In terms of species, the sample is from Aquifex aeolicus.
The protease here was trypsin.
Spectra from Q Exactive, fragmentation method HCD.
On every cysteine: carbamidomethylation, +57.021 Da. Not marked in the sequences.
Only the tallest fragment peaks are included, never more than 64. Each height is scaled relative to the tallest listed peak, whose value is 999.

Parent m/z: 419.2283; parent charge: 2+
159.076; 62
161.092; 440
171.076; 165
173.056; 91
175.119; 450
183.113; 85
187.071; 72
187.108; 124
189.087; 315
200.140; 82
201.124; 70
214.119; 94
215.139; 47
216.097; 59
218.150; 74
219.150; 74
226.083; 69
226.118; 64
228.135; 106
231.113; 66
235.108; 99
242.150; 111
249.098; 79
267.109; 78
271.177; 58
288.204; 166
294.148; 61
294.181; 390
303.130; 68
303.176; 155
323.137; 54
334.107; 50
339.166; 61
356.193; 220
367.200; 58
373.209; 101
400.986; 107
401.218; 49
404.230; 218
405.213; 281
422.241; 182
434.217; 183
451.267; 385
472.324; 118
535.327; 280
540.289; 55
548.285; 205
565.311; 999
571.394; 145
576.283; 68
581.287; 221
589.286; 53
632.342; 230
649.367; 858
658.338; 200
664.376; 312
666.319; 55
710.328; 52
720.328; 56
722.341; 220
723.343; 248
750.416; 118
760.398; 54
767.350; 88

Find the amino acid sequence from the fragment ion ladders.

The neutral mass of the precursor (m/z 419.2283, 2+) is 836.442 Da.

Series: y; read from: C-terminus; start: water plus a proton (19.018):
y2 294.181: +275.163 = a gap consistent with F + K
y3 422.241: +128.060 = Q
y4 535.327: +113.086 = L/I
y5 649.367: +114.040 = N
y6 750.416: +101.049 = T
Last y ion to whole peptide (MH+): 87.03 = S

Stepping through the b ions from the N-terminus, beginning from a proton (1.007):
b2 189.087: +188.080 = a gap consistent with G + M, or S + T
b3 303.130: +114.043 = N

Partial sequence: STNLQ[275.163 Da]. Read L as L or I.

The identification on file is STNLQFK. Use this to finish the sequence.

275.163 Da is FK, whose residues add up to 275.163.
The whole peptide comes to 836.439 Da, against 836.442 measured.

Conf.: 99%
Assigned peaks:
m/z 294.181: y_2
m/z 422.241: y_3
m/z 535.327: y_4
m/z 649.367: y_5
m/z 750.416: y_6
m/z 189.087: b_2
m/z 303.130: b_3
m/z 404.230: y_3-H2O
m/z 405.213: y_3-NH3
m/z 632.342: y_5-NH3
m/z 367.200: y_6-NH3²⁺
m/z 171.076: b_2-H2O
m/z 161.092: a_2
m/z 356.193: internal-NLQ